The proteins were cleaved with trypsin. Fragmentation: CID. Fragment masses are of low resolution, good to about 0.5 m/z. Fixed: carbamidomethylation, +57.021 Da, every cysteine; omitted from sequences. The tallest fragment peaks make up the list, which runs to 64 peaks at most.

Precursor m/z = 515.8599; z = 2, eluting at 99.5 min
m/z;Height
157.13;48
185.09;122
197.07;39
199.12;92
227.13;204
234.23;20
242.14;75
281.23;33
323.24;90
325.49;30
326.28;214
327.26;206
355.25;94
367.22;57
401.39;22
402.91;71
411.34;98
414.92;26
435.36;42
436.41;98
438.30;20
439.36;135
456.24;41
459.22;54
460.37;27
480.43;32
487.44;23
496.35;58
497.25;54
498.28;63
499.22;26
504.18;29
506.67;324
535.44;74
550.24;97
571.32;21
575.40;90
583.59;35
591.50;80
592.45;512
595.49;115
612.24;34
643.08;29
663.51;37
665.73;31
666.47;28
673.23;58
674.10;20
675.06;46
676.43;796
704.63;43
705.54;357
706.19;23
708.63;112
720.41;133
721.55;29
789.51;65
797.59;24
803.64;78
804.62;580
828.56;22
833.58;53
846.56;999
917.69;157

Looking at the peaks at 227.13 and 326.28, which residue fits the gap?
Spacing 99.15 -> valine (V), residue mass 99.07.

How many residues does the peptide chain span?
Its length is 10 residues.

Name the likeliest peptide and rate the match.
ILVLGVLPAK(+8.01)
Certainty: 0.99

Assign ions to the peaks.
199.12: a2
227.13: b2
323.24: y3
326.28: b3
402.91: y8(2+)
411.34: a4
436.41: y4
439.36: b4
496.35: b5
506.67: parent-H2O(2+)
535.44: y5
575.40: y6-NH3
592.45: y6
595.49: b6
705.54: y7
708.63: b7
804.62: y8
917.69: y9

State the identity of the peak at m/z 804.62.
What appears at m/z 804.62 is y8, namely the last 8 residues (VLGVLPAK), charge 1+.

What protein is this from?
Alanine racemase (alr, A6QIR5), residues 82 to 91.

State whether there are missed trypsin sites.
None.